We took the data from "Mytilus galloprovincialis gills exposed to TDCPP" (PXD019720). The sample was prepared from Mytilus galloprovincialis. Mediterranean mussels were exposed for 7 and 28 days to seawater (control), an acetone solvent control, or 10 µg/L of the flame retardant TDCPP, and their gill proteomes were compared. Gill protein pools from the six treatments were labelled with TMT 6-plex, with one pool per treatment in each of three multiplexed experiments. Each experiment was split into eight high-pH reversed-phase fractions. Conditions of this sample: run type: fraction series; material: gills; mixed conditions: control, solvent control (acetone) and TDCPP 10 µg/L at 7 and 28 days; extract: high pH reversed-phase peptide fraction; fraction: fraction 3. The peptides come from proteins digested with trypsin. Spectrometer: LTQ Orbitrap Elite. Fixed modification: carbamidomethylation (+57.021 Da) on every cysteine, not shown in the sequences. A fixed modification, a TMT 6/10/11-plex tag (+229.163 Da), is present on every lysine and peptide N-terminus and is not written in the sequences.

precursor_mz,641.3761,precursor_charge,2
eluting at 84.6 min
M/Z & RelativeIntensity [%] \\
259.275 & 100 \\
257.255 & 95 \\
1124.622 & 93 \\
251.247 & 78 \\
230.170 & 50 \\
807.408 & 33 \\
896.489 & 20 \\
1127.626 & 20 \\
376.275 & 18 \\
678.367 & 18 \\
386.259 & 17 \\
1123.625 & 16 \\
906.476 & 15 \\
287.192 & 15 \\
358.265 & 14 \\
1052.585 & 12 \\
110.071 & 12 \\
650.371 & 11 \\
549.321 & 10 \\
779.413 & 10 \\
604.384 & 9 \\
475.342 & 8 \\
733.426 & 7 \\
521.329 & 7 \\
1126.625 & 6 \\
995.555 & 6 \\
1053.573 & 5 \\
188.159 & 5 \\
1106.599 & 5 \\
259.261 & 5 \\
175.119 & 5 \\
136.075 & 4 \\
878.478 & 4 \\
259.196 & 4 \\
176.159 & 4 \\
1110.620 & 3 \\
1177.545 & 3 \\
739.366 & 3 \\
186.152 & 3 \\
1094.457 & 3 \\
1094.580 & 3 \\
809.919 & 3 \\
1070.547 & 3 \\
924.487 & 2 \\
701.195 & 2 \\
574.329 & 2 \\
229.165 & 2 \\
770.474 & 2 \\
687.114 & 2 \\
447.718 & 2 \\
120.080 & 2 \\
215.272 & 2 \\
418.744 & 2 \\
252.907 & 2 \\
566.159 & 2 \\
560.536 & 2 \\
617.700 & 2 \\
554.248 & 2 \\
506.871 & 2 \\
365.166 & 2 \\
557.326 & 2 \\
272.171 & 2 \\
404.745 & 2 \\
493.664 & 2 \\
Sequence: GVYEEVK
Probability: 99%
Modifications: only the fixed ones
Elemental formula: C53[13C]8H98N10[15N]2O17
Monoisotopic mass: 1280.7382 Da
Mass error: -0.4 ppm
Share of listed intensity explained: 35%
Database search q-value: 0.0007
From protein: Deoxyribose-phosphate aldolase (MGAL_10B078302, A0A8B6D0R4)
Location: 181-187
Precursor neutral mass: 1280.738 Da
Ions assigned: 376.275 (y1 +K) | 475.342 (y2 +V) | 604.384 (y3 +E) | 733.426 (y4 +E) | 896.489 (y5 +Y) | 995.555 (y6 +V) | 287.192 (b1 +G) | 386.259 (b2 +V) | 549.321 (b3 +Y) | 678.367 (b4 +E) | 807.408 (b5 +E) | 906.476 (b6 +V) | 878.478 (y5-H2O) | 259.196 (a1) | 358.265 (a2) | 521.329 (a3) | 650.371 (a4) | 779.413 (a5) | 136.075 (immonium Y) | 230.170 (whole tag)